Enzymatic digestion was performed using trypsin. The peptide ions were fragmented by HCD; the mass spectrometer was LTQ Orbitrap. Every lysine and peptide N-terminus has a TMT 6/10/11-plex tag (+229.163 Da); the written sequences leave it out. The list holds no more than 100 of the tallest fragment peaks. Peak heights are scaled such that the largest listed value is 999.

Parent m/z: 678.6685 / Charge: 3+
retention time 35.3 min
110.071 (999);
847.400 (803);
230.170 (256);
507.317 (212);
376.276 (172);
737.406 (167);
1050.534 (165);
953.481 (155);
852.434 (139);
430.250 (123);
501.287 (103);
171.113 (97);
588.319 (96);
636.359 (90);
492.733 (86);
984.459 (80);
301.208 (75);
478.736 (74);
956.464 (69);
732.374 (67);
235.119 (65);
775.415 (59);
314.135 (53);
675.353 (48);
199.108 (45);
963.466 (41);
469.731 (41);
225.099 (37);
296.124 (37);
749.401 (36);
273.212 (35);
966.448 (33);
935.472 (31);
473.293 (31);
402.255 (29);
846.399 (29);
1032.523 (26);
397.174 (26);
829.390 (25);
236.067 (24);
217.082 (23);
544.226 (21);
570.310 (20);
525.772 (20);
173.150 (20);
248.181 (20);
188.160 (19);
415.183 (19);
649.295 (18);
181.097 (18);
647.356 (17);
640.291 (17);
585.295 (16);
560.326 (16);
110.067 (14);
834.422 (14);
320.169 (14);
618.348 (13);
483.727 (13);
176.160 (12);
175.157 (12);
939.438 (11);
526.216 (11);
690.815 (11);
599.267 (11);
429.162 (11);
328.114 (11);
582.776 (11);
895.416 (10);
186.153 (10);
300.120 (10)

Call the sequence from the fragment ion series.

The 3+ precursor at m/z 678.6685 corresponds to a neutral mass of 2032.984 Da.

y ladder (C-terminus first), start = water + proton (19.018):
y1 376.276: +357.258 = K(+229.16)
y2 507.317: +131.041 = M
y3 636.359: +129.042 = E
y4 737.406: +101.047 = T
y5 852.434: +115.028 = D
y6 953.481: +101.047 = T
y7 1050.534: +97.053 = P
What remains between the final y ion and the whole peptide (MH+)? 983.46 = a gap of unknown composition

b series | from N-terminus | start H+ (1.007):
b1 301.208: +300.201 = A with the terminal +229.16
b2 430.250: +129.042 = E
b3 501.287: +71.037 = A
b4 588.319: +87.032 = S
b5 675.353: +87.034 = S
b6 732.374: +57.021 = G
b7 847.400: +115.026 = D
b8 984.459: +137.059 = H

Peptide matched to the spectrum: AEASSGDHPTDTEMK, computed mass 2032.978 Da.

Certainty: almost certain
Fragment annotation: 376.276 y1; 507.317 y2; 636.359 y3; 737.406 y4; 852.434 y5; 953.481 y6; 1050.534 y7; 525.772 y7 2+; 301.208 b1; 430.250 b2; 501.287 b3; 588.319 b4; 675.353 b5; 732.374 b6; 847.400 b7; 984.459 b8; 492.733 b8 2+; 649.295 b11 2+; 618.348 y3-H2O; 834.422 y5-H2O; 935.472 y6-H2O; 1032.523 y7-H2O; 585.295 y8-H2O 2+; 570.310 b4-H2O; 829.390 b7-H2O; 966.448 b8-H2O; 483.727 b8-H2O 2+; 582.776 b10-H2O 2+; 640.291 b11-H2O 2+; 690.815 b12-H2O 2+; 273.212 a1; 402.255 a2; 473.293 a3; 560.326 a4; 647.356 a5; 956.464 a8; 171.113 internal PT-CO; 181.097 internal PT-H2O; 199.108 internal PT; 217.082 internal TD; 235.119 internal HP; 296.124 internal PTD-H2O; 314.135 internal PTD; 415.183 internal PTDT; 544.226 internal PTDTE; 110.071 immonium H; 230.170 whole tag